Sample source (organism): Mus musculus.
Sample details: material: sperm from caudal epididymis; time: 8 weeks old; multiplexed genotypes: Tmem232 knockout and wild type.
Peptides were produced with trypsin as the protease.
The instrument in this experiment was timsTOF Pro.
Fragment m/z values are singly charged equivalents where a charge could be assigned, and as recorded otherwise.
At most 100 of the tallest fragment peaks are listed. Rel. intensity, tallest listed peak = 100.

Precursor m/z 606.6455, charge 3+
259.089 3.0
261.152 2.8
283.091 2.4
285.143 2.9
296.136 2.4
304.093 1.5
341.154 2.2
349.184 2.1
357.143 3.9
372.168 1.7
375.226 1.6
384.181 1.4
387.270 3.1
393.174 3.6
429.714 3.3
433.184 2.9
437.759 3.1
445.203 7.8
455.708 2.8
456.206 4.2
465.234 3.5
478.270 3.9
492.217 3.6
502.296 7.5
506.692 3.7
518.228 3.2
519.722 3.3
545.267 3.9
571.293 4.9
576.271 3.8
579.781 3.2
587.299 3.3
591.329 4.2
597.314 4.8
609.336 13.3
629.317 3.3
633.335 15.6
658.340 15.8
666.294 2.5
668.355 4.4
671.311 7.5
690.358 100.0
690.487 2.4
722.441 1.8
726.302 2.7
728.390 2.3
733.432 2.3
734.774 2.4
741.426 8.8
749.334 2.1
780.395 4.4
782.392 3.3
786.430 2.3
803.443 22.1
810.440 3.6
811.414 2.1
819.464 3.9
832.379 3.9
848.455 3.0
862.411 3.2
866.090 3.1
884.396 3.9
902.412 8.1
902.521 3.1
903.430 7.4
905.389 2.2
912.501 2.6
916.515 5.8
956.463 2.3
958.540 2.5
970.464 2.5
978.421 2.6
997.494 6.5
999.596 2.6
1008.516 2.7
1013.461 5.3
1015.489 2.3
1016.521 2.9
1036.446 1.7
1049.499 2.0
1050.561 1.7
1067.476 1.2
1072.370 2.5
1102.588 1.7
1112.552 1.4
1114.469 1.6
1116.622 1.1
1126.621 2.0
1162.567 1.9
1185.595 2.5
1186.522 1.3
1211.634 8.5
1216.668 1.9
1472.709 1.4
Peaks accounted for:
| m/z | ion |
|---|---|
| 387.270 | y3 +LVR |
| 502.296 | y4 +D |
| 633.335 | y5 +M |
| 690.358 | y6 +G |
| 803.443 | y7 +L |
| 916.515 | y8 +L |
| 902.412 | b8 |
| 1015.489 | b9 +L |
| 1185.595 | b11 +LG |
| 884.396 | b8-H2O |
| 997.494 | b9-H2O |
| 304.093 | internal GMD |
Candidate: EDISKEEALLGMDLVR - probable, 90%
Mods: none; Elemental formula: C77H132N20O28S; Error: -5.2 ppm; Matched intensity: 39%; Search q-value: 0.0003; Residues whose order the peaks leave open: E1-A8, L14-R16